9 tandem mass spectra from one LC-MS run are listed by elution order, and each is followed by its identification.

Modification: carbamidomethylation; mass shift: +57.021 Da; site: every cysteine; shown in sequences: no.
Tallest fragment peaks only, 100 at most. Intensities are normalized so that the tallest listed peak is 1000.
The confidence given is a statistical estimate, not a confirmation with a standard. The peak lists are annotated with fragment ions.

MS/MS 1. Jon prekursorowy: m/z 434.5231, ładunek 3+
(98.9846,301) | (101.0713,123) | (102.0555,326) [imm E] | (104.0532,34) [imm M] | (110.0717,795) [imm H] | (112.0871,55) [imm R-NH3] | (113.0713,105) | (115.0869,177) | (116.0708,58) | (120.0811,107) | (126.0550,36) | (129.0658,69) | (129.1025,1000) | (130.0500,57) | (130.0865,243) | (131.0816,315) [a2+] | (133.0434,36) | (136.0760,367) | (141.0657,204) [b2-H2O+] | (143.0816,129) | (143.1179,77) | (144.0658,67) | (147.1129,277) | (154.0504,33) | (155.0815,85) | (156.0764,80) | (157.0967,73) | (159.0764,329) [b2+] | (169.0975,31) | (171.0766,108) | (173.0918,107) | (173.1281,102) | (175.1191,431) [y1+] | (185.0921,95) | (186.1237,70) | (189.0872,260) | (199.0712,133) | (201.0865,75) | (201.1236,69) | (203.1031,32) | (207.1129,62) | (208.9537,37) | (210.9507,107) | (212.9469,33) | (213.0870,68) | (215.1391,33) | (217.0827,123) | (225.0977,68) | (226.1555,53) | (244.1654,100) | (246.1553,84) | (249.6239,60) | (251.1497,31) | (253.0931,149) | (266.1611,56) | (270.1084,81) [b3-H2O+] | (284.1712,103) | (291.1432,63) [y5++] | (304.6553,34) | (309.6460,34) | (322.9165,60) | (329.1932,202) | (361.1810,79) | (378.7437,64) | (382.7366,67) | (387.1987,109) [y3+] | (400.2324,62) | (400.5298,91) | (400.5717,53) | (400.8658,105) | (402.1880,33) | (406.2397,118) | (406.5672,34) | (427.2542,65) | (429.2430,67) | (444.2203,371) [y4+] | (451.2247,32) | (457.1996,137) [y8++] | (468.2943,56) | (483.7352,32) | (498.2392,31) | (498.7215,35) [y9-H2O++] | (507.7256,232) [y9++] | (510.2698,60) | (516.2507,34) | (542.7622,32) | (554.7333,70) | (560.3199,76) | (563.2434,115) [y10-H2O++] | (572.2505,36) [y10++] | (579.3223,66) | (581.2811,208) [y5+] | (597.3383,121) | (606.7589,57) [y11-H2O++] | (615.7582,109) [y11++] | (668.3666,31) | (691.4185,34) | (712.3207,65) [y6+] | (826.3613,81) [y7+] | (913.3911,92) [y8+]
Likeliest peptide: ASETSNMHGPDR
Confidence in the match: very strong, 99%
Modifications: none
Organism: Giardia intestinalis
Neutral mass: 1300.547 Da
Order taken from the database: P10-D11

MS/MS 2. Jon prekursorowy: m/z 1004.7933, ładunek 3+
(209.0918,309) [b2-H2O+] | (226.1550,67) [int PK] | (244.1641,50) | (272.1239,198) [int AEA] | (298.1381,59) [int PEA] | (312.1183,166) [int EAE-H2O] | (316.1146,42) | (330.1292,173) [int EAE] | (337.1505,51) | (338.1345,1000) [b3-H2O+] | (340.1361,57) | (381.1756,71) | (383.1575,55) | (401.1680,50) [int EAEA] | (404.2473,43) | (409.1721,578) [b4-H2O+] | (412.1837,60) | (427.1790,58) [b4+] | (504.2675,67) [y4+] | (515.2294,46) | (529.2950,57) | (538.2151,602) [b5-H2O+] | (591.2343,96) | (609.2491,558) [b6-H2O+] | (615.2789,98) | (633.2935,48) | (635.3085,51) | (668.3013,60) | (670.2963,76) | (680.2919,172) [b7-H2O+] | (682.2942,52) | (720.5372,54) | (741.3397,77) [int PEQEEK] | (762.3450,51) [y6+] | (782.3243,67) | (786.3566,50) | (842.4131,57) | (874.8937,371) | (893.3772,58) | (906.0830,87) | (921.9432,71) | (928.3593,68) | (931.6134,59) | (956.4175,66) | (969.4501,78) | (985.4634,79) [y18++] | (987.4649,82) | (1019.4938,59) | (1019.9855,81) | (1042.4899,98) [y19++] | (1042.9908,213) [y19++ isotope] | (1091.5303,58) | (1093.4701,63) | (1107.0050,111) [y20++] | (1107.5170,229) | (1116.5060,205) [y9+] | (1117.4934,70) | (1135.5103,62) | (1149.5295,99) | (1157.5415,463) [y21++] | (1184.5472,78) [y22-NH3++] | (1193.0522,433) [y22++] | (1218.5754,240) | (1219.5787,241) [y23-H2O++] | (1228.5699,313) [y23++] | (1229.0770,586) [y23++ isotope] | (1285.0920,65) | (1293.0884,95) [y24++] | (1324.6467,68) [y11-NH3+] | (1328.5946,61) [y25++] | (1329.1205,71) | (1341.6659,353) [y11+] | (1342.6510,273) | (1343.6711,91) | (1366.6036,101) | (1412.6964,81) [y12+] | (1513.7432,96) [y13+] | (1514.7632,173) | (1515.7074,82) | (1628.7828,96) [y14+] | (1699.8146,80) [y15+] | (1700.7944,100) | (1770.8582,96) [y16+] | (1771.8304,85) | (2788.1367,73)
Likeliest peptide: EPEAEAATENQAAADTAPKPEQEEKVEE via the M+1 peak
Confidence in the match: very strong, 98%
Modifications: none
Organism: Giardia intestinalis
Neutral mass: 3011.358 Da (M+1 peak)
Order taken from the database: E1-E3, Q11-A12, P18-K19, P20-Q22, K25-E28

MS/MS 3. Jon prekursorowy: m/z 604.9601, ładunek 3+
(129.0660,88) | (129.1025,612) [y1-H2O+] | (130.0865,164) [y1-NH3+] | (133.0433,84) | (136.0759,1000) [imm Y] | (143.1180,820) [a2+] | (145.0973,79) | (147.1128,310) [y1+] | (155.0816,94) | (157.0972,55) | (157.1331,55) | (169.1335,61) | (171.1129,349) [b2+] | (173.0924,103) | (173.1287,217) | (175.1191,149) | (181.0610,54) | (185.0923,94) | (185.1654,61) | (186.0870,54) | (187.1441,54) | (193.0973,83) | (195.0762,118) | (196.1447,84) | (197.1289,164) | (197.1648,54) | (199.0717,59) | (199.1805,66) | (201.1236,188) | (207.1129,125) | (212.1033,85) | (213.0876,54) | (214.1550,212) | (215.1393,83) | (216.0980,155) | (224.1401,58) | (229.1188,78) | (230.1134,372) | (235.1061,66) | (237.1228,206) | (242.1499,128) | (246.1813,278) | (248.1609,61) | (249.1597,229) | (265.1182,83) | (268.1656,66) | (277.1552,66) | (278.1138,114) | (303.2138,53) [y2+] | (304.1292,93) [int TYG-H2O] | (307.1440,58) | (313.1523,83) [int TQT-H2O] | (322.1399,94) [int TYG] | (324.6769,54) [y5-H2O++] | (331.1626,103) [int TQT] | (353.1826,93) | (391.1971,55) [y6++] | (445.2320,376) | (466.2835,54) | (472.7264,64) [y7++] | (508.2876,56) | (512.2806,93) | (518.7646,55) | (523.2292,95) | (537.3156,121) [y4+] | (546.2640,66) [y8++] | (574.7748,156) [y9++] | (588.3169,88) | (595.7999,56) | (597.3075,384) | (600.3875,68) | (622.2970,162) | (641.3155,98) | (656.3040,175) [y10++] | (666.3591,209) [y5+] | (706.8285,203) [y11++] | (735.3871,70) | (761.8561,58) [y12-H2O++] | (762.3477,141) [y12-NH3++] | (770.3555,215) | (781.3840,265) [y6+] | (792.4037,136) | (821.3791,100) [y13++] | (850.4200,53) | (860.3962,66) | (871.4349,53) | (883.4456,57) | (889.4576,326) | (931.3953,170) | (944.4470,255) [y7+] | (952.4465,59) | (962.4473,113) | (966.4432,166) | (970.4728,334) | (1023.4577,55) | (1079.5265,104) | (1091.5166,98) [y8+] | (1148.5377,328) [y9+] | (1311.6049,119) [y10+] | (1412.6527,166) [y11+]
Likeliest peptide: AVTQTYGFYDEAYRK via the M+1 peak
Confidence in the match: very strong, 99%
Modifications: none
Organism: Giardia intestinalis
Neutral mass: 1811.858 Da (M+1 peak)
Order taken from the database: A1-V2, T3-Q4, A12-Y13

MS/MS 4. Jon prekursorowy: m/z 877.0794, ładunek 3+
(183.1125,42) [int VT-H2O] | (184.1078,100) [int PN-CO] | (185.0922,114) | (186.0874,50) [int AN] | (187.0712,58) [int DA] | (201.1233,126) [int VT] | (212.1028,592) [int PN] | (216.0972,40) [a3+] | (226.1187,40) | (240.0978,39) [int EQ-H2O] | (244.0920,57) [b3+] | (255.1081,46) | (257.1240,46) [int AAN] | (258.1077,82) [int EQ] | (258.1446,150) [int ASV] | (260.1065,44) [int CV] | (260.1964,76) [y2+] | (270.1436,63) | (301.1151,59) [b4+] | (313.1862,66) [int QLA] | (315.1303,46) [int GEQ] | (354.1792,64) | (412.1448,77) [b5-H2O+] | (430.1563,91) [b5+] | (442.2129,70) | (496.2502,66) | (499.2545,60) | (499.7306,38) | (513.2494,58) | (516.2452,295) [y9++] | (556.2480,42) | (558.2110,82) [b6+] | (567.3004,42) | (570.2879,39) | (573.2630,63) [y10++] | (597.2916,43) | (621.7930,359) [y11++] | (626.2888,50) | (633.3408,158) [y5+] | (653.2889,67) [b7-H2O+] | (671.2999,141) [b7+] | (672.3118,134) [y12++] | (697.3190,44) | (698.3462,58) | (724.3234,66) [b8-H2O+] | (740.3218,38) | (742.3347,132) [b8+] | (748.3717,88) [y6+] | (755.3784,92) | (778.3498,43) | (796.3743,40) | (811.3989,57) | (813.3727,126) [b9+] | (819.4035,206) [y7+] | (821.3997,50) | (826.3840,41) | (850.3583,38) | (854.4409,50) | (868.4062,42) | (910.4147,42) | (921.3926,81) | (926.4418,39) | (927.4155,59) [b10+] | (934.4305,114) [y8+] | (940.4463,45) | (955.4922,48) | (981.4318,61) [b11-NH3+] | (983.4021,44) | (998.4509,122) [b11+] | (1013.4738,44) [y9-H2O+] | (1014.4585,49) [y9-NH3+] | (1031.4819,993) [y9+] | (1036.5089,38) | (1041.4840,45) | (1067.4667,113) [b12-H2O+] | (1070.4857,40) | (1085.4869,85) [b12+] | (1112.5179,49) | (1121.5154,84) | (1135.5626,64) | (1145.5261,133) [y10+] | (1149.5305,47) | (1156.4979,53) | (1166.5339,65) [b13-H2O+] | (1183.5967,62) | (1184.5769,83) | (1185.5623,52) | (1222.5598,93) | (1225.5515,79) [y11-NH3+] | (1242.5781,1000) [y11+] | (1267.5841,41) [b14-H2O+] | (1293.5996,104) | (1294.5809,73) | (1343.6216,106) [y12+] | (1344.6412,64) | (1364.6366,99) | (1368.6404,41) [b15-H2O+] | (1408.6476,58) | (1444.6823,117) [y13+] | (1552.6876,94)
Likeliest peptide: GDAGEQLAANASVTTPNPDADNCVLK via the M+1 peak
Confidence in the match: very strong, 99%
Modifications: only the fixed ones
Organism: Giardia intestinalis
Neutral mass: 2628.216 Da (M+1 peak)
Order taken from the database: G1-A3, N22-V24, L25-K26

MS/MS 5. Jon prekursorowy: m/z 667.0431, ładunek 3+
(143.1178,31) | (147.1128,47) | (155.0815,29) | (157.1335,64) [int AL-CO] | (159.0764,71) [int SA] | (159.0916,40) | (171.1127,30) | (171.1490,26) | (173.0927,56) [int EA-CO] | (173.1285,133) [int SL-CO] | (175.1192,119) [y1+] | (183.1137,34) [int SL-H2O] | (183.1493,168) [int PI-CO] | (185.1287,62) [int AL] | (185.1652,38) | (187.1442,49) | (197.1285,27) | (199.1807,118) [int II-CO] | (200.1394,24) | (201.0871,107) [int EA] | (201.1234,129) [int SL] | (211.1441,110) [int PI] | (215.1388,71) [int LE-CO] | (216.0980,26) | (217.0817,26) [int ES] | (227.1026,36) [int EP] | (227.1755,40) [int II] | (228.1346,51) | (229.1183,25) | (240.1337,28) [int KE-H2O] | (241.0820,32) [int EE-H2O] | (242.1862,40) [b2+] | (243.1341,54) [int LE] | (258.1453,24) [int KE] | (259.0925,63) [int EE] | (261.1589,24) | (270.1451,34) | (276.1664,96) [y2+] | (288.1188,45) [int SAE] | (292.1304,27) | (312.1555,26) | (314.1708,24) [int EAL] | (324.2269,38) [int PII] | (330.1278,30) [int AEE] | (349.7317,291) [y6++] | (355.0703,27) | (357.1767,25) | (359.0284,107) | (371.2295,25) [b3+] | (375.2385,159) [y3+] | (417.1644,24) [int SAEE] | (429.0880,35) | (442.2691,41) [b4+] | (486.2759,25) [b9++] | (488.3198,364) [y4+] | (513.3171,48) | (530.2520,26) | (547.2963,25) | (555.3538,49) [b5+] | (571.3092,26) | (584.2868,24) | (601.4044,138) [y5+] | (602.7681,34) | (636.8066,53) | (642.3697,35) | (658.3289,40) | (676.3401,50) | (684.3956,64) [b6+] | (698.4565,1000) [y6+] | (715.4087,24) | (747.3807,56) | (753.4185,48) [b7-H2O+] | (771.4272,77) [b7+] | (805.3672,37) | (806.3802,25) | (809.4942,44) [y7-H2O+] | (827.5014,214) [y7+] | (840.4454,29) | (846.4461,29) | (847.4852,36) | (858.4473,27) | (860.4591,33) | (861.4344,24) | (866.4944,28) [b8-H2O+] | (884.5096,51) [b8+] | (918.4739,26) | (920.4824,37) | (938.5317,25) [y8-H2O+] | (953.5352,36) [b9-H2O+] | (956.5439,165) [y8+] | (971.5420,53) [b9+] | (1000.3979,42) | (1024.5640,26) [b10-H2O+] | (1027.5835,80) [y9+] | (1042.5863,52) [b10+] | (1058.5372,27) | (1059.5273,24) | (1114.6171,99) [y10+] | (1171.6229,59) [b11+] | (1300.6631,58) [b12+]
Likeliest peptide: LKEALESLSAEEPIIVTR via the M+1 peak
Confidence in the match: very strong, 99%
Modifications: none
Organism: Giardia intestinalis
Neutral mass: 1998.107 Da (M+1 peak)
Order taken from the database: L1-K2

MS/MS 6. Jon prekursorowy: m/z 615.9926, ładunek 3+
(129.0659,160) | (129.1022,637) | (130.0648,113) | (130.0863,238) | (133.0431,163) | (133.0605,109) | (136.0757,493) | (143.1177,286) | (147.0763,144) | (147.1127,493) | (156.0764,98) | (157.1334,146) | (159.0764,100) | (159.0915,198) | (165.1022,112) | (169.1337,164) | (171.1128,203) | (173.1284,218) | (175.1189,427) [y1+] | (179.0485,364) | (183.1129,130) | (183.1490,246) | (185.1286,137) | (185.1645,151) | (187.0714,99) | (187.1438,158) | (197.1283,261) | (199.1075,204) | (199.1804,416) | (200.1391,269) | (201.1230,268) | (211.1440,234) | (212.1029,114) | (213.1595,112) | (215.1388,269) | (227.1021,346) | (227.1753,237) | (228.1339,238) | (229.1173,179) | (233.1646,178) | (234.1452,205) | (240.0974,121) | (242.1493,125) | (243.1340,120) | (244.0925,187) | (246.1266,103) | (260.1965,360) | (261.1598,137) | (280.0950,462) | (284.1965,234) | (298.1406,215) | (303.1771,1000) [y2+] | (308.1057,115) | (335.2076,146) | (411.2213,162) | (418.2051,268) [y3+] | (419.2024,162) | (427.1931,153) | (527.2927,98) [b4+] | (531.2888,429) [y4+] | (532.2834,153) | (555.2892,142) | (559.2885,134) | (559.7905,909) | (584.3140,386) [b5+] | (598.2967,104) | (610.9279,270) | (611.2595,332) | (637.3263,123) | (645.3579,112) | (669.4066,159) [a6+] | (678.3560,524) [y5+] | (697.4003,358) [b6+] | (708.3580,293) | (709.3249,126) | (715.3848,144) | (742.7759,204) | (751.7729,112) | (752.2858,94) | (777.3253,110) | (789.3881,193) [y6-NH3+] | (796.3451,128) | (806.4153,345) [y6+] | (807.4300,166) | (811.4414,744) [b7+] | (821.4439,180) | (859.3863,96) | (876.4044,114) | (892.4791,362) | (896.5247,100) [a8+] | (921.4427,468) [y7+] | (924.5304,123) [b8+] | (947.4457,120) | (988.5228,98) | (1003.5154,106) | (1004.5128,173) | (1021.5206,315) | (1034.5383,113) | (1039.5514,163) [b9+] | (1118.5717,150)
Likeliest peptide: LREQGINIDQFIDQR via the M+1 peak
Confidence in the match: very strong, 99%
Modifications: none
Organism: Giardia intestinalis
Neutral mass: 1844.956 Da (M+1 peak)
Order taken from the database: L1-Q4

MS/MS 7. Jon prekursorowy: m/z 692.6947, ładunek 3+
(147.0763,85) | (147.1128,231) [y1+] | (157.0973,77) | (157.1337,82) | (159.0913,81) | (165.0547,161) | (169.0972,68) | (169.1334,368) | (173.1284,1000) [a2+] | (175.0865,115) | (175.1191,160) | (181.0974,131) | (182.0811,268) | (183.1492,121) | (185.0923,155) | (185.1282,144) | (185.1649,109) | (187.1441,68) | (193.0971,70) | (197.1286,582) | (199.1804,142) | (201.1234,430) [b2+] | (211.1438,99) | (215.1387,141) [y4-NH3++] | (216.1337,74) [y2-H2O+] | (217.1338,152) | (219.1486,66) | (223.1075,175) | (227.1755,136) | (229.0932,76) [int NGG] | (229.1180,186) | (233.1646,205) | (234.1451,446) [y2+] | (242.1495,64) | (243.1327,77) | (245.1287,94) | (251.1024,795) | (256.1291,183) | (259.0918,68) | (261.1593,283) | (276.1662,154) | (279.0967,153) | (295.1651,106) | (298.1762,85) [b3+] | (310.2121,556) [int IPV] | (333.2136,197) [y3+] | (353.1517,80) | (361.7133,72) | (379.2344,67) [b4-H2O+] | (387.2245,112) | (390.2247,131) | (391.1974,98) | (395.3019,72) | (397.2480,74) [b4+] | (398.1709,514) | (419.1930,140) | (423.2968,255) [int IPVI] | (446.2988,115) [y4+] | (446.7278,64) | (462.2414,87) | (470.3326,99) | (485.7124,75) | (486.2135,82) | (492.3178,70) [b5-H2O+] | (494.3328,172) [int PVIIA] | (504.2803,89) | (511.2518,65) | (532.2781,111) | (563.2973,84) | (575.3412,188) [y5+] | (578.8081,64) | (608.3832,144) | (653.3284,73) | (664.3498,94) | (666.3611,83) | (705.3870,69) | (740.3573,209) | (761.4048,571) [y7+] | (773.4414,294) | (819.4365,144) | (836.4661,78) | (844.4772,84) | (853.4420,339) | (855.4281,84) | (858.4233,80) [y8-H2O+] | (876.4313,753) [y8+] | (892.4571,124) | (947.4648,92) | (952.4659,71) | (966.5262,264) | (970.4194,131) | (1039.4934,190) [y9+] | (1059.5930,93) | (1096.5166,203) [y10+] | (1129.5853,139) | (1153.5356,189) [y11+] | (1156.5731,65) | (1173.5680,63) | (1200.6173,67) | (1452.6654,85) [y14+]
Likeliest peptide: SIPVIIANNGGYDGEELVSK via the M+1 peak
Confidence in the match: very strong, 99%
Modifications: none
Organism: Giardia intestinalis
Neutral mass: 2075.062 Da (M+1 peak)
Order taken from the database: S1-I2, A7-N9, G14-E15

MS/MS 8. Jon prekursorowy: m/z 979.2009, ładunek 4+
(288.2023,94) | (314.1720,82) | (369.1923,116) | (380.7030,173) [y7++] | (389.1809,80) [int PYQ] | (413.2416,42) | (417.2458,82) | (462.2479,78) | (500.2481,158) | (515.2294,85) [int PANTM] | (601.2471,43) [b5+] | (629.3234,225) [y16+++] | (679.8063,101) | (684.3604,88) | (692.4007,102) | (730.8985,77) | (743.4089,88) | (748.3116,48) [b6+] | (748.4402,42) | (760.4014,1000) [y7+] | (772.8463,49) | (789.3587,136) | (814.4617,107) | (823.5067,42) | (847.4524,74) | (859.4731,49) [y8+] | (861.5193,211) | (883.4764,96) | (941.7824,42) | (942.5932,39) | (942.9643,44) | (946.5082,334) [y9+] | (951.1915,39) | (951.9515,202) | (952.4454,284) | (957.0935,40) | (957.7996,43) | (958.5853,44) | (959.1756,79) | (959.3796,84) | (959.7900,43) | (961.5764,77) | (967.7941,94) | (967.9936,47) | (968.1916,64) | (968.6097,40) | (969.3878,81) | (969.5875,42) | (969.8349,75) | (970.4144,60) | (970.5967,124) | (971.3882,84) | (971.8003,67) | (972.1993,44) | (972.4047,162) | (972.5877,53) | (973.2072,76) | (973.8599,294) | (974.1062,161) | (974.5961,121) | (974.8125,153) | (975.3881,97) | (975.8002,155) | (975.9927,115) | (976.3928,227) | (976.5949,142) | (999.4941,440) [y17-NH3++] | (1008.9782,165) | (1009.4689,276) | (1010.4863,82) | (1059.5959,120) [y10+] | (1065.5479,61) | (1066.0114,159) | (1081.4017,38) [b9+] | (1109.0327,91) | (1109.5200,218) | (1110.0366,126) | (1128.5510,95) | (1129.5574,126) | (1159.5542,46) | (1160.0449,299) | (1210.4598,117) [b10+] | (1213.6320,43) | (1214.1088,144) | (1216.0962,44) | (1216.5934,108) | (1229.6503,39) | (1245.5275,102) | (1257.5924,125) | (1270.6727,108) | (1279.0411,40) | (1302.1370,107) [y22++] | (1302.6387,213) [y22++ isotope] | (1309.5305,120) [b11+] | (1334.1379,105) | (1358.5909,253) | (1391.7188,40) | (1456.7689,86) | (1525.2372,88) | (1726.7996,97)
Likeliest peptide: IDEQDFSMDEVPYQAEEDHFQIWLSVPANTMVK via the M+2 peak
Confidence in the match: strong, 90%
Modifications: none
Organism: Giardia intestinalis
Neutral mass: 3912.774 Da (M+2 peak)
Order taken from the database: I1-D5, S7-D9, P12-E17, D18-W23, P27-K33

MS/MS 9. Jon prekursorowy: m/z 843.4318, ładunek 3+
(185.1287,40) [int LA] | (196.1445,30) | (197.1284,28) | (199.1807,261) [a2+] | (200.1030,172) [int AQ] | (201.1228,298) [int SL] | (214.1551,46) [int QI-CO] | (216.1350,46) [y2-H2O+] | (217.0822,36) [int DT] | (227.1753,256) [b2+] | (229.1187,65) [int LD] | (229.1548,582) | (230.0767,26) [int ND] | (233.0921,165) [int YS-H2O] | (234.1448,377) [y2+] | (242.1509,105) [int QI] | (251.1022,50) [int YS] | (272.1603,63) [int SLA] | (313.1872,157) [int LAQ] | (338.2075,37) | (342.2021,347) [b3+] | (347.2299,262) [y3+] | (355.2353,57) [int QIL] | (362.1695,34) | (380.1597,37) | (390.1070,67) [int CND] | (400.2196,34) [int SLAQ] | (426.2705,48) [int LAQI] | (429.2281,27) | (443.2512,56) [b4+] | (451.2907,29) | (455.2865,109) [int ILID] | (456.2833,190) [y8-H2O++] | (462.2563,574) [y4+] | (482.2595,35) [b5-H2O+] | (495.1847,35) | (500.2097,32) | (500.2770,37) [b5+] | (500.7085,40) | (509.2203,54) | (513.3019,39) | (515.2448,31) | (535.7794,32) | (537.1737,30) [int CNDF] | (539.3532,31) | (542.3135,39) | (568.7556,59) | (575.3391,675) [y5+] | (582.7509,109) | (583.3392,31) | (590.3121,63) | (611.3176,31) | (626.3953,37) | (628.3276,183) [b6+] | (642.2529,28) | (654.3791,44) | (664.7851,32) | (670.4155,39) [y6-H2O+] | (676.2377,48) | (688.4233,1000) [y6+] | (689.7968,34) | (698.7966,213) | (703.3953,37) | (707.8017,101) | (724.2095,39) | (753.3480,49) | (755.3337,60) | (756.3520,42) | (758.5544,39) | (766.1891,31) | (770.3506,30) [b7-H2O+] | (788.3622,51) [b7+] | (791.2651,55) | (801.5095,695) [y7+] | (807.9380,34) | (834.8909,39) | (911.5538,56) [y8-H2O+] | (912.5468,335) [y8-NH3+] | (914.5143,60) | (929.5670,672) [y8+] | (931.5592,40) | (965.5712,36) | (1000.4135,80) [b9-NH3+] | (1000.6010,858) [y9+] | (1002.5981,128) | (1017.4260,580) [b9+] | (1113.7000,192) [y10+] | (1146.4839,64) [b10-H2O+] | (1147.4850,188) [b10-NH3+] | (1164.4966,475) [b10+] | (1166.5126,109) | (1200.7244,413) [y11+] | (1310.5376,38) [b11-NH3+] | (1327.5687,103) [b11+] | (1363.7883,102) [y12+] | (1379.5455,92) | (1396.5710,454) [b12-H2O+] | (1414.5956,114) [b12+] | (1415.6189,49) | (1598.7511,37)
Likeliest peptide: LLDTGQCNDFYSLAQILIDLSK via the M+1 peak
Confidence in the match: very strong, 99%
Modifications: only the fixed ones
Organism: Giardia intestinalis
Neutral mass: 2527.274 Da (M+1 peak)
Order taken from the database: N8-D9, S21-K22

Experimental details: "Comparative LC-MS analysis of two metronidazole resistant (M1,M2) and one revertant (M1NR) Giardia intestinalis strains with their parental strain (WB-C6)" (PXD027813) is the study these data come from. Organism: Giardia lamblia ATCC 50803. Trophozoites grown to 80% confluence in TYI-S-33, PBS-washed pellets lysed in octyl glucopyranoside/6 M urea, reduced, alkylated, on-filter trypsin digest; label-free 150 min C18 reversed-phase gradient on Q Exactive Plus Orbitrap. The peptides come from proteins digested with trypsin. Tandem mass spectra were obtained on Q Exactive Plus by means of HCD fragmentation.